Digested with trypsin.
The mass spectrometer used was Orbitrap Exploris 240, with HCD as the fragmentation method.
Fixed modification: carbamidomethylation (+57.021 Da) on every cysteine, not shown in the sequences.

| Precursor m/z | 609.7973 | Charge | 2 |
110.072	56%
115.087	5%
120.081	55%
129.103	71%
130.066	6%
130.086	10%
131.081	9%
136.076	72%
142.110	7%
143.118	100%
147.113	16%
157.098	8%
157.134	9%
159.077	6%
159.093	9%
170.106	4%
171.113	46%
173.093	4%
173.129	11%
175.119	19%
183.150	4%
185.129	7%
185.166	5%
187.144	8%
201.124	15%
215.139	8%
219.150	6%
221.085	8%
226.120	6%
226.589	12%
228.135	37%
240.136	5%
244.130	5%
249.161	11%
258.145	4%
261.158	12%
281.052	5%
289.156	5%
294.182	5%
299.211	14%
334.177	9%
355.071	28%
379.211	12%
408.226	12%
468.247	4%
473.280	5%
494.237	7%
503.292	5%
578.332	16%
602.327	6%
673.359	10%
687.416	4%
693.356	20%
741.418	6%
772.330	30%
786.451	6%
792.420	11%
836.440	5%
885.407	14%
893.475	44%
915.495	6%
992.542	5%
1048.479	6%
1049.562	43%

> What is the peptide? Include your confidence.
#1 GLYIYDDGFR, firm, 99%

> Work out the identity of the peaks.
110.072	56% none
115.087	5% none
120.081	55% Imm-F
129.103	71% none
130.066	6% none
130.086	10% none
131.081	9% none
136.076	72% Imm-Y
142.110	7% none
143.118	100% a2
147.113	16% none
157.098	8% none
157.134	9% none
159.077	6% none
159.093	9% none
170.106	4% none
171.113	46% b2
173.093	4% none
173.129	11% none
175.119	19% y1
183.150	4% none
185.129	7% none
185.166	5% none
187.144	8% none
201.124	15% none
215.139	8% none
219.150	6% none
221.085	8% none
226.120	6% none
226.589	12% none
228.135	37% none
240.136	5% none
244.130	5% none
249.161	11% none
258.145	4% none
261.158	12% none
281.052	5% none
289.156	5% none
294.182	5% none
299.211	14% none
334.177	9% b3
355.071	28% none
379.211	12% y3
408.226	12% none
468.247	4% none
473.280	5% none
494.237	7% y4
503.292	5% none
578.332	16% none
602.327	6% none
673.359	10% none
687.416	4% none
693.356	20% none
741.418	6% none
772.330	30% y6
786.451	6% none
792.420	11% none
836.440	5% none
885.407	14% y7
893.475	44% none
915.495	6% none
992.542	5% none
1048.479	6% y8
1049.562	43% none

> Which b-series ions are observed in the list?
b2 and b3.

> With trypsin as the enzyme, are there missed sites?
Missed sites: 0.

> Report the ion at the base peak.
m/z 143.118 = a2; the first 2 residues (GL), charge 1+, minus CO.

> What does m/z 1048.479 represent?
Peak at m/z 1048.479, assigned y8: the last 8 residues (YIYDDGFR), charge 1+.